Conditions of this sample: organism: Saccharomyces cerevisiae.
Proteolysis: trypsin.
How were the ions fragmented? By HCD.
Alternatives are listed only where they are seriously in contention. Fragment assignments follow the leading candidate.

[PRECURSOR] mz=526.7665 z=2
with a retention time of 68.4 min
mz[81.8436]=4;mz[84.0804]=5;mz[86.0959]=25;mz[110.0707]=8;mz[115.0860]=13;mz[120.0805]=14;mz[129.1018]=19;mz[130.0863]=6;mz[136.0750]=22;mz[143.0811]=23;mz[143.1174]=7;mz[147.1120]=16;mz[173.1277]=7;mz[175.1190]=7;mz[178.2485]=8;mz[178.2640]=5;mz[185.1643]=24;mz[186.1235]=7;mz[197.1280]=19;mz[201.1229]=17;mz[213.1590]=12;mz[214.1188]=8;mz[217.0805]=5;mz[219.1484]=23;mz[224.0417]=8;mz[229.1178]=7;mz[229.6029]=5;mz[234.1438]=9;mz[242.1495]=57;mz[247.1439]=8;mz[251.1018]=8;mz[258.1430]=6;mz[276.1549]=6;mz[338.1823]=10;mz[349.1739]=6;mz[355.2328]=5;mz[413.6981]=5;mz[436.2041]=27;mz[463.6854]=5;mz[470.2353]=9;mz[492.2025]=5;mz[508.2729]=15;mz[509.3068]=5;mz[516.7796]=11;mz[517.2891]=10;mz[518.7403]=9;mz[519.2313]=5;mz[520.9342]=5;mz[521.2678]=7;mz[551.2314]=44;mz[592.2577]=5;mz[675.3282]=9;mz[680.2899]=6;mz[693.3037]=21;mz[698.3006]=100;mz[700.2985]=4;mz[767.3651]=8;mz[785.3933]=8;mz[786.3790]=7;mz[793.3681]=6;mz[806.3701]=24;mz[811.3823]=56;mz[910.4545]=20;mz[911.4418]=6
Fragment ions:
- y6, 698.3006
- b3, 242.1495
- y7, 811.3823
- y5, 551.2314
- y4, 436.2041
- immonium L/I, 86.0959
- internal VI-CO, 185.1643
- b2, 143.0811
- y8, 910.4545
- y1-H2O, 129.1018
- y1, 147.1120
- immonium F, 120.0805
- a2, 115.0860
- internal VI, 213.1590
- y1-NH3, 130.0863
- y3, 349.1739
- y6-H2O, 680.2899
- y7-H2O, 793.3681
- immonium K-NH3, 84.0804
- b4, 355.2328
Best candidate: AAVIFN(+0.98)SSDK
How sure: high, 99%
Chemical formula: C46H73N11O17
Precursor error: -0.1 ppm
Intensity explained: 55%
Neutral mass: 1051.518 Da
Stretches of unproven order: S8-D9